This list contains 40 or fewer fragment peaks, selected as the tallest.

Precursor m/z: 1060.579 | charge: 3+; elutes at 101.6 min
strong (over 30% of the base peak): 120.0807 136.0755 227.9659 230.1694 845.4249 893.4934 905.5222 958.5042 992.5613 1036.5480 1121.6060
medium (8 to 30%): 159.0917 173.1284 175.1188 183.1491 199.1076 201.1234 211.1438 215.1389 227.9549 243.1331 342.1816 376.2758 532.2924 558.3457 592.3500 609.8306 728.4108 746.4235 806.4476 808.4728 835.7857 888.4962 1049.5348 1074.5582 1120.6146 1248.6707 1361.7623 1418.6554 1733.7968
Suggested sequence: (+229.16)-LNTTSFVEPITGSLELQSQPPFLLYR
Reliability: 90%
Formula: C144[13C]4H232N33[15N]O43 | Theoretical neutral mass: 3178.7117 Da | Explained intensity: 66% | Cleavages seen: 11 of 25 | Precursor neutral mass: 3178.715 Da
Fragment annotation:
Imm-F 120.0807
Imm-Y 136.0755
int SL-28 173.1284
y1 175.1188
int PI-28 183.1491
int SL 201.1234
int PI 211.1438
int IT 215.1389
tag ion 230.1694
int LE 243.1331
int PPF 342.1816
b3 558.3457
b5-18 728.4108
b5 746.4235
y6 808.4728
y7-17 888.4962
b6 893.4934
y7 905.5222
b7 992.5613
y9 1120.6146
b8 1121.6060
y10 1248.6707
y11 1361.7623

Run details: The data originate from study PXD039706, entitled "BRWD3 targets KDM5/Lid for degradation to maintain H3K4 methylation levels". This one is from Drosophila melanogaster. Enzyme: trypsin. Fragmentation by HCD; spectra measured on Orbitrap Fusion.